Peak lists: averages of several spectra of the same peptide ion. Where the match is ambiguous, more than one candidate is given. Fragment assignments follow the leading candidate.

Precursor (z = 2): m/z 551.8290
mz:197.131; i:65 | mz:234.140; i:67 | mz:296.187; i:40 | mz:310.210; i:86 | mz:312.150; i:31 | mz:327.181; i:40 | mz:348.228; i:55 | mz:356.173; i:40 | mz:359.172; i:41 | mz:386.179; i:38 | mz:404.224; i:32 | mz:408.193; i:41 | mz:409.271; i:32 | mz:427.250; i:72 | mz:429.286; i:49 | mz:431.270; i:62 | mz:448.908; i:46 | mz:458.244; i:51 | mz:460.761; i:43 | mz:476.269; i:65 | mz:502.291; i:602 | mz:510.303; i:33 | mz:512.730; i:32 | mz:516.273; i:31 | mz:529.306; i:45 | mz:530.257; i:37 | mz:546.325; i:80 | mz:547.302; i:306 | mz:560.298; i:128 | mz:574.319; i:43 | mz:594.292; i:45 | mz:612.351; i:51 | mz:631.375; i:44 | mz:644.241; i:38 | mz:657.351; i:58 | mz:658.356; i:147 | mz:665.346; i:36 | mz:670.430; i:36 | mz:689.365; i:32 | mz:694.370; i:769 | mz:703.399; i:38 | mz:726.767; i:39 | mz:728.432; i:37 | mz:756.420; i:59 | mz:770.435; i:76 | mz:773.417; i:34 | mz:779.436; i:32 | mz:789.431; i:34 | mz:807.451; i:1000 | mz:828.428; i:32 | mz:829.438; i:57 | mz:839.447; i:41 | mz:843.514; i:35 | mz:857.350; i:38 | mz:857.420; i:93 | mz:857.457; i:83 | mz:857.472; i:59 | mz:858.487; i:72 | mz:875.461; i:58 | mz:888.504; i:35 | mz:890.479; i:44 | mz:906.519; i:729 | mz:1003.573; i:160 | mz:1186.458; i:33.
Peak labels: {"y(2) +SK": 234.140, "y(4) +EL": 476.269, "y(5) +A": 547.302, "y(6) +F": 694.370, "y(7) +L": 807.451, "y(7)^2": 404.224, "y(8) +V": 906.519, "y(9) +P": 1003.573, "y(9)^2": 502.291, "b(2) +VP": 197.131, "b(3) +V": 296.187, "b(4) +L": 409.271, "b(7) +FAE": 756.420, "y(7)-18": 789.431, "y(8)-18": 888.504, "a(7)": 728.432, "internal-PVL": 310.210, "internal-PVLFAE": 657.351}
Best candidate: VPVLFAELSK
Confidence: 0.99
Mods: none
Elemental formula: C53H87N11O14
Calculated mass: 1101.6434 Da
Matched intensity: 64%
Cleavages seen: 8 of 9
Order not fixed by the main ion series: S9-K10

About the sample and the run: The specimen is from Zea mays. Tandem mass spectra were obtained by CID.